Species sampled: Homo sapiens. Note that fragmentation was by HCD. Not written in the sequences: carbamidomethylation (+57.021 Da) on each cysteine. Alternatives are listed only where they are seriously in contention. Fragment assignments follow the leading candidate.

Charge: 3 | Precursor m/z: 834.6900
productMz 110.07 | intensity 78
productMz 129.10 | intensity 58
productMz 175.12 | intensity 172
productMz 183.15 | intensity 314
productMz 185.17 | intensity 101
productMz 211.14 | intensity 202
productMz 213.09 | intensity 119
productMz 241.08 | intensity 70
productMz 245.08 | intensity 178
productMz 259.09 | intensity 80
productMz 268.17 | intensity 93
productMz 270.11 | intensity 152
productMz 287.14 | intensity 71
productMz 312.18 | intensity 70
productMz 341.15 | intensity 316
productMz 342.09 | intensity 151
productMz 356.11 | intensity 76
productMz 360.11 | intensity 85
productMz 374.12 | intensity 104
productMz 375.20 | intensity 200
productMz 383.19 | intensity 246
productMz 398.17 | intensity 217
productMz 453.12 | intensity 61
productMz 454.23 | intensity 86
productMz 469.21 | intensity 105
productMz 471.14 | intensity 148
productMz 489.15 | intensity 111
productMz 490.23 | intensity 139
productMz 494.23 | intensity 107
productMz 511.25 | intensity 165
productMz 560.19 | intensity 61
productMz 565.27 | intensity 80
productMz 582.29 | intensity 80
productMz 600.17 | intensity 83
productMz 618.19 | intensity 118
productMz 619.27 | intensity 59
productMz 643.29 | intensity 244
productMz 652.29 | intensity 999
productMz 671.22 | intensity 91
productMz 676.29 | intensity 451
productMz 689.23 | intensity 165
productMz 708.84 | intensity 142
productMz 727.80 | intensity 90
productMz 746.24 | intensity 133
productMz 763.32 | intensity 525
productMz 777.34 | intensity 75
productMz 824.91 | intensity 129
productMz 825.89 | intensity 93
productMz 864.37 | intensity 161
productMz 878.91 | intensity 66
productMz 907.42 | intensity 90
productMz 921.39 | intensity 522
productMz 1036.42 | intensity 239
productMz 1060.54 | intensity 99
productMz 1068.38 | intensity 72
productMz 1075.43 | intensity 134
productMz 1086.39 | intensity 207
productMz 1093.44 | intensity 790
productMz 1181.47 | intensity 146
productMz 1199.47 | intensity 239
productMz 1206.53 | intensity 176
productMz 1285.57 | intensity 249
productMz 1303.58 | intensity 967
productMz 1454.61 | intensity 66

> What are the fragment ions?
- y1, 175.12
- y3, 375.20
- y4, 490.23
- y5, 619.27
- y6, 676.29
- y7, 763.32
- y8, 864.37
- y9, 921.39
- y10, 1036.42
- y11, 1093.44
- y12, 1206.53
- y13, 1303.58
- y13^2, 652.29
- y14^2, 708.84
- y17^2, 878.91
- y18^2, 907.42
- b2, 245.08
- b3, 360.11
- b4, 489.15
- b5, 618.19
- b6, 689.23
- b7, 746.24
- b10, 1086.39
- b11, 1199.47
- y2-NH3, 287.14
- y11-H2O, 1075.43
- y13-H2O, 1285.57
- y13-H2O^2, 643.29
- b3-H2O, 342.09
- b4-H2O, 471.14
- b6-H2O, 671.22
- b10-H2O, 1068.38
- b11-H2O, 1181.47
- LP-CO internal, 183.15
- LP internal, 211.14
- PD internal, 213.09
- EE-H2O internal, 241.08
- EE internal, 259.09
- PLG internal, 268.17
- GPD internal, 270.11
- PDQ internal, 341.15
- DEE-H2O internal, 356.11
- DEE internal, 374.12
- PLGD internal, 383.19
- GPDQ internal, 398.17
- PDQL internal, 454.23

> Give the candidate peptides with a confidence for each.
#1 EDDEEAGPDQLPLGDGTSGEDAER (99%)

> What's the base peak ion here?
You are looking at y13^2 at m/z 652.29, which corresponds to the last 13 residues (PLGDGTSGEDAER), charge 2+.